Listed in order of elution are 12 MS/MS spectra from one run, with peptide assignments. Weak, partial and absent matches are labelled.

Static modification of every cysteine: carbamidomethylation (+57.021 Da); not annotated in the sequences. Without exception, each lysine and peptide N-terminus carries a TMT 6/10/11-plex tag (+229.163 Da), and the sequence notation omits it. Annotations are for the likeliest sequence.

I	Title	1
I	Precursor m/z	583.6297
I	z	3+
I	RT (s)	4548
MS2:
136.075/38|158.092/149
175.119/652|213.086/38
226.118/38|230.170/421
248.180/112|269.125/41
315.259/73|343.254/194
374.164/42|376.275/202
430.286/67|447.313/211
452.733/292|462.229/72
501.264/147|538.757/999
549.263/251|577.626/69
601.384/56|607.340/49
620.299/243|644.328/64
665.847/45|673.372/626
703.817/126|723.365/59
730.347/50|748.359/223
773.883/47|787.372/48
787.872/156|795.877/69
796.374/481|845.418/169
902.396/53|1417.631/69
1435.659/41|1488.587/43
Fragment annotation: 175.119 = y(1), 462.229 = y(4), 549.263 = y(5), 620.299 = y(6), 748.359 = y(7), 452.733 = y(8)(2+), 538.757 = y(10)(2+), 703.817 = y(13)(2+), 343.254 = b(1), 430.286 = b(2), 673.372 = b(4), 845.418 = b(6), 501.264 = b(7)(2+), 644.328 = b(10)(2+), 723.365 = b(12)(2+), 158.092 = y(1)-17, 374.164 = y(3)-17, 730.347 = y(7)-18, 315.259 = a(1), 577.626 = parent-18(3+), 230.170 = cleaved tag
Proposed peptide: LSQN(+0.98)GDRQASASER
Reliability: high
Monoisotopic mass: 1747.8652 Da; Backbone bonds with an ion: 10 of 13; Residues whose order the peaks leave open: Q3-N4, G5-D6, A11-S12

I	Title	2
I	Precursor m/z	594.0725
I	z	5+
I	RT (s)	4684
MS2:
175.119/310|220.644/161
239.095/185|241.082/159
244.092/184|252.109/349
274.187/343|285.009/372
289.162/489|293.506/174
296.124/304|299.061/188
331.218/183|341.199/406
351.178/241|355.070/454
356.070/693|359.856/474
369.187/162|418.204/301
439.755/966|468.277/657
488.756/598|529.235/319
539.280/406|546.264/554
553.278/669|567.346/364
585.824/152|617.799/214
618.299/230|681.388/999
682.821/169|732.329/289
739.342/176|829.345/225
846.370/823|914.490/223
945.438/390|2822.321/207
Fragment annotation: 175.119 = y(1), 289.162 = y(2), 418.204 = y(3), 546.264 = y(4), 732.329 = y(6), 846.370 = y(7), 945.438 = y(8), 331.218 = b(1), 468.277 = b(2), 567.346 = b(3), 681.388 = b(4), 341.199 = b(4)(2+), 529.235 = y(4)-17, 829.345 = y(7)-17, 244.092 = internal-EN, 252.109 = internal-NH, 351.178 = internal-HVN
Proposed peptide: THVNPM(+15.99)DEEENEVNHVNGEQENR picked at isotope +1
Reliability: medium
Other possibilities: THVNP(+15.99)MDEEENEVNHVNGEQENR picked at isotope +1 - very low
These differ only in where the modification sits.

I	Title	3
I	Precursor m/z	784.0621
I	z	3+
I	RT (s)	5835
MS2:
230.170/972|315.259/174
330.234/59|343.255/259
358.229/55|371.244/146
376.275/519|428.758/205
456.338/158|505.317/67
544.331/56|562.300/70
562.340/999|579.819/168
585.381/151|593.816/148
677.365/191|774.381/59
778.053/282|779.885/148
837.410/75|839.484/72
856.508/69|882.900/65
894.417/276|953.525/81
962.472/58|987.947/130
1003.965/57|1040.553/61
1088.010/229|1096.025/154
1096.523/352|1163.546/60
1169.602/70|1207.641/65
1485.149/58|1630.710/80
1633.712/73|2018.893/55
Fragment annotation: 376.275 = y(1), 505.317 = y(2), 562.340 = y(3), 677.365 = y(4), 962.472 = y(7), 1163.546 = y(10), 882.900 = y(16)(2+), 1003.965 = y(18)(2+), 343.255 = b(1), 456.338 = b(2), 585.381 = b(3), 371.244 = b(4)(2+), 856.508 = b(5), 428.758 = b(5)(2+), 593.816 = b(9)(2+), 779.885 = b(14)(2+), 894.417 = b(16)(2+), 544.331 = y(3)-18, 774.381 = y(5)-17, 839.484 = b(5)-17, 953.525 = b(7)-17, 1040.553 = b(8)-17, 1169.602 = b(9)-17, 315.259 = a(1), 778.053 = parent-17(3+), 230.170 = cleaved tag
Proposed peptide: LIERDGGSEGSGGNNDGEK picked at isotope +1
Reliability: high
Monoisotopic mass: 2348.1610 Da; Backbone bonds with an ion: 12 of 18; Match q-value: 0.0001; Residues whose order the peaks leave open: G6-E9, G10-G12, G13-N14

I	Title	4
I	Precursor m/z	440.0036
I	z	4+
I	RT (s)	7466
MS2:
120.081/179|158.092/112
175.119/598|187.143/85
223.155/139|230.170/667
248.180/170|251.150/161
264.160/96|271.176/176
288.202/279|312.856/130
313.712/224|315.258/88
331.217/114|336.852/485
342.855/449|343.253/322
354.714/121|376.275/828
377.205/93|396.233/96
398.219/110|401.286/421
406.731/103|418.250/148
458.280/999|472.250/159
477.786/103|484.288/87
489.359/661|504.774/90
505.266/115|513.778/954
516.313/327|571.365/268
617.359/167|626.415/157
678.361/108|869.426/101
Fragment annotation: 175.119 = y(1), 288.202 = y(2), 401.286 = y(3), 516.313 = y(4), 617.359 = y(5), 331.217 = b(1), 418.250 = b(2), 406.731 = b(5)(2+), 513.778 = b(7)(2+), 342.855 = b(7)(3+), 678.361 = b(10)(2+), 158.092 = y(1)-17, 271.176 = y(2)-17, 398.219 = b(5)-17(2+), 504.774 = b(7)-18(2+), 505.266 = b(7)-17(2+), 472.250 = internal-TRVD, 484.288 = internal-RVDI, 230.170 = cleaved tag
Proposed peptide: TSHTRVDITDLIR picked at isotope +1
Reliability: high
Monoisotopic mass: 1754.9842 Da; Backbone bonds with an ion: 9 of 12; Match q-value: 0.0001; Residues whose order the peaks leave open: H3-R5, V6-D7

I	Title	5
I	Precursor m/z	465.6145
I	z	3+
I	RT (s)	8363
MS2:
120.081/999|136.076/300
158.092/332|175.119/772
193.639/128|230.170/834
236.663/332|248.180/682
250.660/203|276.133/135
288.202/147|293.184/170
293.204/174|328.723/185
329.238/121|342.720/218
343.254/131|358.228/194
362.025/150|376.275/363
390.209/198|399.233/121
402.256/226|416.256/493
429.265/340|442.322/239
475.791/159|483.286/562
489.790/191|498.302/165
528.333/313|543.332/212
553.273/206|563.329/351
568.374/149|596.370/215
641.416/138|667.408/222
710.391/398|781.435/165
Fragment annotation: 175.119 = y(1), 288.202 = y(2), 416.256 = y(3), 563.329 = y(4), 710.391 = y(5), 781.435 = y(6), 193.639 = b(1)(2+), 250.660 = b(2)(2+), 342.720 = b(4)(2+), 489.790 = b(6)(2+), 158.092 = y(1)-17, 399.233 = y(3)-17, 483.286 = b(2)-17, 596.370 = b(3)-17, 667.408 = b(4)-17, 276.133 = internal-FQ, 120.081 = Imm-F, 230.170 = cleaved tag
Proposed peptide: RNLAFFQLR picked at isotope +1
Reliability: high
Monoisotopic mass: 1392.8193 Da; Backbone bonds with an ion: 8 of 8; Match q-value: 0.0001; Residues whose order the peaks leave open: none

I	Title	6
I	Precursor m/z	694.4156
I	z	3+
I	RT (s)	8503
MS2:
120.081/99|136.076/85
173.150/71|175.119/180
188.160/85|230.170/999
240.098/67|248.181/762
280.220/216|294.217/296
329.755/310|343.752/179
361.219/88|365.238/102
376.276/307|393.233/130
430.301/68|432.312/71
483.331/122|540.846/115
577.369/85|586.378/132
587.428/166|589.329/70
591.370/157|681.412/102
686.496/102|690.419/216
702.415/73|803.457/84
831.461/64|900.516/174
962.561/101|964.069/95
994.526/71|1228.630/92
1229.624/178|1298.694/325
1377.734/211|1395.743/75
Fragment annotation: 175.119 = y(1), 361.219 = y(3), 589.329 = y(5), 702.415 = y(6), 803.457 = y(7), 900.516 = y(8), 1298.694 = y(12), 1395.743 = y(13), 587.428 = b(1), 294.217 = b(1)(2+), 686.496 = b(2), 343.752 = b(2)(2+), 540.846 = b(6)(2+), 591.370 = b(7)(2+), 690.419 = b(9)(2+), 393.233 = y(7)-18(2+), 1377.734 = y(13)-18, 681.412 = b(9)-18(2+), 230.170 = cleaved tag
Proposed peptide: KVPQ(-17.03)VSTPTLVEVSR
Reliability: medium

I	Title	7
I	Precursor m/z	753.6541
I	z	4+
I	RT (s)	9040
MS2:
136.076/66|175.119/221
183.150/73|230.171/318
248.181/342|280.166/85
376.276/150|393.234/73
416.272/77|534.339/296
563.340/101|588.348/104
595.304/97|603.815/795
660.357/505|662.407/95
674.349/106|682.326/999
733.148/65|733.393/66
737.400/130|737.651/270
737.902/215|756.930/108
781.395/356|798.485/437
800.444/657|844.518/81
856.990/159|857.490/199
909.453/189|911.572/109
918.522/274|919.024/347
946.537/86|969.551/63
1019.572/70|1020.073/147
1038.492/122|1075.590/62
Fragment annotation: 175.119 = y(1), 588.348 = y(6), 798.485 = y(8), 911.572 = y(9), 534.339 = y(10)(2+), 756.930 = y(15)(2+), 800.444 = y(16)(2+), 856.990 = y(17)(2+), 393.234 = b(1), 682.326 = b(4), 781.395 = b(5), 909.453 = b(6), 1038.492 = b(7), 737.400 = parent-64(4+), 136.076 = Imm-Y, 230.171 = cleaved tag, 737.651 = parent-64(4+) iso1, 737.902 = parent-64(4+) iso2, 857.490 = y(17)(2+) iso1
Proposed peptide: YSSDVQEM(+15.99)ILSSATADRIPIAVSGVR picked at isotope +1
Reliability: fairly high
Monoisotopic mass: 3009.5644 Da; Backbone bonds with an ion: 13 of 25; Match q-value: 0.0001; Residues whose order the peaks leave open: S2-D4, M8-I9, S12-D16, P19-I20, A21-V25

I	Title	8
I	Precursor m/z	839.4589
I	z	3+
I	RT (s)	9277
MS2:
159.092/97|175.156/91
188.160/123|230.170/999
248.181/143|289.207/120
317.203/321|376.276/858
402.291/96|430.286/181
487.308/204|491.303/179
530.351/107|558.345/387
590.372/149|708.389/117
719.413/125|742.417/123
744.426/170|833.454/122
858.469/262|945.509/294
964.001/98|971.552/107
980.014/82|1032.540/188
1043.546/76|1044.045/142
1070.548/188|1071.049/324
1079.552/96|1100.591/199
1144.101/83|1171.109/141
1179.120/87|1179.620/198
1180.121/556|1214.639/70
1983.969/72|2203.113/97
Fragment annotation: 376.276 = y(1), 491.303 = y(2), 590.372 = y(3), 719.413 = y(4), 945.509 = y(6), 1032.540 = y(7), 708.389 = y(10)(2+), 1043.546 = y(16)(2+), 317.203 = b(1), 430.286 = b(2), 487.308 = b(3), 558.345 = b(4), 744.426 = b(5), 858.469 = b(6), 971.552 = b(7), 1100.591 = b(8), 1214.639 = b(9), 742.417 = b(11)(2+), 1070.548 = b(17)(2+), 289.207 = a(1), 402.291 = a(2), 530.351 = a(4), 833.454 = parent-17(3+), 159.092 = Imm-W, 230.170 = cleaved tag, 1044.045 = y(16)(2+) iso1, 1071.049 = b(17)(2+) iso1
Proposed peptide: SLGAWNLENLRSPEEVDK picked at isotope +1
Reliability: high
Monoisotopic mass: 2514.3484 Da; Backbone bonds with an ion: 15 of 17; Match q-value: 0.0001; Residues whose order the peaks leave open: L10-R11, P13-E14

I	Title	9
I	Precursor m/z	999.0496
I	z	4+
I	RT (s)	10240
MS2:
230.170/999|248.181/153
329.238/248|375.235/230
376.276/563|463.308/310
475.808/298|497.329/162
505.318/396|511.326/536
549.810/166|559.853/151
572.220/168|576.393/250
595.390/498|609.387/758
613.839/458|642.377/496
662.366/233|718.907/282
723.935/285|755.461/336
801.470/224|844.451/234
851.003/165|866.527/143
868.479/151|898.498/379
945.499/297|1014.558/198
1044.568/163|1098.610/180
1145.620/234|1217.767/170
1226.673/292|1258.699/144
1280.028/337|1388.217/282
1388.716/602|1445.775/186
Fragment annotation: 376.276 = y(1), 463.308 = y(2), 576.393 = y(3), 723.935 = y(11)(2+), 898.498 = y(14)(2+), 1388.217 = y(23)(2+), 329.238 = b(1), 475.808 = b(4)(2+), 511.326 = b(5)(2+), 559.853 = b(6)(2+), 1217.767 = b(7), 609.387 = b(7)(2+), 801.470 = b(11)(2+), 851.003 = b(12)(2+), 230.170 = cleaved tag, 1388.716 = y(23)(2+) iso1
Proposed peptide: VTYKAPVPTGEVYFADSFDRGTLSGWILSK picked at isotope +1
Reliability: fairly high
Monoisotopic mass: 3991.1704 Da; Backbone bonds with an ion: 12 of 29; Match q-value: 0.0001; Residues whose order the peaks leave open: T2-K4, P8-E11, Y13-D16, S17-D19, R20-I27

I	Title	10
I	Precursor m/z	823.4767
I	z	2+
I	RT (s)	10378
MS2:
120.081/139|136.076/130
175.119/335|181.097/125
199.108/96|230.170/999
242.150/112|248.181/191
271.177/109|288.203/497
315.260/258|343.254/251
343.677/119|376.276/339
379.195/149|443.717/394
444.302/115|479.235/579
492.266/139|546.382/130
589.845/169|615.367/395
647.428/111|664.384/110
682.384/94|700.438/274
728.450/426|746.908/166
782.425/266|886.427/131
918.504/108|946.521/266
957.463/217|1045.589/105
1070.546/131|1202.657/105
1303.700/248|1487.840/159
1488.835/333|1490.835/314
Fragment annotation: 175.119 = y(1), 288.203 = y(2), 700.438 = y(6), 918.504 = y(7), 1202.657 = y(10), 1303.700 = y(11), 343.254 = b(1), 444.302 = b(2), 615.367 = b(4), 728.450 = b(5), 946.521 = b(6), 1045.589 = b(7), 271.177 = y(2)-17, 315.260 = a(1), 230.170 = cleaved tag
Proposed peptide: LTNGIW(+31.99)VLAELR
Reliability: fairly high
Monoisotopic mass: 1644.9402 Da; Backbone bonds with an ion: 8 of 11; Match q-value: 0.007; Residues whose order the peaks leave open: N3-G4, L8-E10

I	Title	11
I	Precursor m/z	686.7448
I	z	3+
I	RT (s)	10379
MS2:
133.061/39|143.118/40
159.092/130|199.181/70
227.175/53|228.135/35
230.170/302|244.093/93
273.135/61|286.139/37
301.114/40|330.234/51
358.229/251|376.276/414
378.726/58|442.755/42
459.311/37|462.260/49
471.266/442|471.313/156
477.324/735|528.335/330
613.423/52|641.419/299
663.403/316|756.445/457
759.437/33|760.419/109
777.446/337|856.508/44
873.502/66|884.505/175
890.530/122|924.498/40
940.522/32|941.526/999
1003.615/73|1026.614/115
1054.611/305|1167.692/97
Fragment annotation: 376.276 = y(1), 477.324 = y(2), 663.403 = y(3), 777.446 = y(4), 890.530 = y(5), 1003.615 = y(6), 358.229 = b(1), 471.313 = b(2), 528.335 = b(3), 641.419 = b(4), 756.445 = b(5), 884.505 = b(6), 941.526 = b(7), 1054.611 = b(8), 1167.692 = b(9), 459.311 = y(2)-18, 759.437 = y(4)-18, 760.419 = y(4)-17, 873.502 = y(5)-17, 924.498 = b(7)-17, 330.234 = a(1), 613.423 = a(4), 856.508 = a(6), 1026.614 = a(8), 199.181 = internal-IL-28, 227.175 = internal-IL, 228.135 = internal-LN, 244.093 = internal-DQ, 286.139 = internal-GLD, 301.114 = internal-DQG, 159.092 = Imm-W, 230.170 = cleaved tag
Proposed peptide: QLGLDQGILLNWTK picked at isotope +1
Reliability: high
Monoisotopic mass: 2056.2087 Da; Backbone bonds with an ion: 13 of 13; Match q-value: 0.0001; Residues whose order the peaks leave open: none

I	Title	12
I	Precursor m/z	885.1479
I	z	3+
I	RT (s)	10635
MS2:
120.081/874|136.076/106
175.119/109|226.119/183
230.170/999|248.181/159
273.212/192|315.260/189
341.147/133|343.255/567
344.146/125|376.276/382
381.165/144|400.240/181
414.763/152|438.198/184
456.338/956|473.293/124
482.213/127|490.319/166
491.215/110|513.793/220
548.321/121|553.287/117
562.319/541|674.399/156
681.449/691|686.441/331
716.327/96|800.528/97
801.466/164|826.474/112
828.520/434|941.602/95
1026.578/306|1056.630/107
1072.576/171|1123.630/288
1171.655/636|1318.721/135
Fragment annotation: 376.276 = y(1), 490.319 = y(2), 343.255 = b(1), 456.338 = b(2), 681.449 = b(4), 828.520 = b(5), 941.602 = b(6), 1056.630 = b(7), 1171.655 = b(8), 1318.721 = b(9), 473.293 = y(2)-17, 686.441 = y(4)-64, 801.466 = y(5)-64, 1026.578 = y(7)-64, 1123.630 = y(8)-64, 315.260 = a(1), 800.528 = a(5), 226.119 = internal-PQ, 341.147 = internal-PQD, 344.146 = internal-LDD, 438.198 = internal-PPQD, 491.215 = internal-FLDD, 716.327 = internal-PQFLDD, 120.081 = Imm-F, 230.170 = cleaved tag
Proposed peptide: ILPQFLDDFFPPQDIM(+15.99)NK picked at isotope +1
Reliability: medium
Other possibilities: ILPQFLDDFFPP(+15.99)QDIMNK picked at isotope +1 - very low; ILPQFLDDFFP(+15.99)PQDIMNK picked at isotope +1 - very low
These differ only in where the modification sits.

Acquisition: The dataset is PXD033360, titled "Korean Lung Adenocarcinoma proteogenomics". Sample origin: Homo sapiens. Sample conditions: material: lung tissue; clinical group: never-smoker lung adenocarcinoma without EGFR or ALK alteration; extract: tryptic peptides, high-pH reversed-phase fraction, global proteome; fraction: 21. Peptides were generated by digestion with trypsin. How were the spectra acquired? On Q Exactive, using HCD.